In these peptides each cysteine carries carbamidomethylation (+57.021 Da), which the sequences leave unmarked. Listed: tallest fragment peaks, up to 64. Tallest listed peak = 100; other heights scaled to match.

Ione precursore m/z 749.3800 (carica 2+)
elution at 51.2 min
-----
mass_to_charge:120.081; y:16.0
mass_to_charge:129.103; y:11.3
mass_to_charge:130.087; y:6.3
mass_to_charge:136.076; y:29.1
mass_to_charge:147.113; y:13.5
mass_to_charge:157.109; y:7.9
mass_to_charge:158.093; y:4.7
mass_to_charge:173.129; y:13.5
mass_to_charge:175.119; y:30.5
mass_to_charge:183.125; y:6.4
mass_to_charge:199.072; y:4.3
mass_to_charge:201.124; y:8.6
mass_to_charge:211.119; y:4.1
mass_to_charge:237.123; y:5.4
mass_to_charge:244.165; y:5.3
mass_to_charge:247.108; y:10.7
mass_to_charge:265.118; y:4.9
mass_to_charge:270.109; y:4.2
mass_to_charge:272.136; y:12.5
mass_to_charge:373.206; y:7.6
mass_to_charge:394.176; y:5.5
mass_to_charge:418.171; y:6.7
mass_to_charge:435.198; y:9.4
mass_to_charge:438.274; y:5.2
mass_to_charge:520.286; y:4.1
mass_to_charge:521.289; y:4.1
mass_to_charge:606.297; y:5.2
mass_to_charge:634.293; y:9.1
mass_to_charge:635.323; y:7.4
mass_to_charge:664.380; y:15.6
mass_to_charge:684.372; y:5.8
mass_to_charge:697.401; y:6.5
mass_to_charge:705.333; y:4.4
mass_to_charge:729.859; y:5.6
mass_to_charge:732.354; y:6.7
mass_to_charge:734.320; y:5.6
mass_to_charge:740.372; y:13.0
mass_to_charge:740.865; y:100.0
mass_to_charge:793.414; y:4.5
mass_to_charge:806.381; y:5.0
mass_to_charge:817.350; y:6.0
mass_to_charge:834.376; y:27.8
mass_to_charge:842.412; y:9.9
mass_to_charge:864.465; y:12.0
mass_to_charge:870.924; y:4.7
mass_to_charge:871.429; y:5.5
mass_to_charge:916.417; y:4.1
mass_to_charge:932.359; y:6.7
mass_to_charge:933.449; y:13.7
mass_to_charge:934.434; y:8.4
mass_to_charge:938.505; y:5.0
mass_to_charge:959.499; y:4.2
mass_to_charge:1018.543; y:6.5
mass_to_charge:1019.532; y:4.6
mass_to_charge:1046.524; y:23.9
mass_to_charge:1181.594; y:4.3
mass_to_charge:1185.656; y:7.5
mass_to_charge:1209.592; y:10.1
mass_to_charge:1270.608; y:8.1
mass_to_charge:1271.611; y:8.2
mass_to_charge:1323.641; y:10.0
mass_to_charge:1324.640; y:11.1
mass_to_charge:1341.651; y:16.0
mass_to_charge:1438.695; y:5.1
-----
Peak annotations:
  175.119 y1 +R
  664.380 y5
  793.414 y6 +E
  864.465 y7 +A
  1270.608 y10 +YNE
  1341.651 y11 +A
  634.293 b5
  705.333 b6 +A
  834.376 b7 +E
  933.449 b8 +V
  1046.524 b9 +L
  1209.592 b10 +Y
  1323.641 b11 +N
  157.109 y1-H2O
  158.093 y1-NH3
  272.136 y2-NH3
  435.198 y3-NH3
  1324.640 y11-NH3
  211.119 b2-NH3
  817.350 b7-NH3
  916.417 b8-NH3
  606.297 a5
  806.381 a7
  1181.594 a10
  740.372 precursor-H2O 2+
  740.865 precursor-NH3 2+
  136.076 Y immonium
  1271.611 y10 isotope
Putative peptide: RAYNEAEVLYNR
Reliability: strong
PTMs: none
Chemical formula: C65H100N20O21
Monoisotopic mass: 1496.7372 Da
Precursor mass error: +5.5 ppm
Intensity explained: 62%
Observed mass: 1496.745 Da

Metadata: The material is from Homo sapiens. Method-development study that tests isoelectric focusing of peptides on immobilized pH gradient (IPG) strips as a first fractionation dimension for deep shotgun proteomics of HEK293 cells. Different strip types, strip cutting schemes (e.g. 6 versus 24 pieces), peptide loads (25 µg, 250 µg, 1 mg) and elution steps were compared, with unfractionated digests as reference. The enzyme used for digestion was trypsin. Precursor fragmentation: HCD.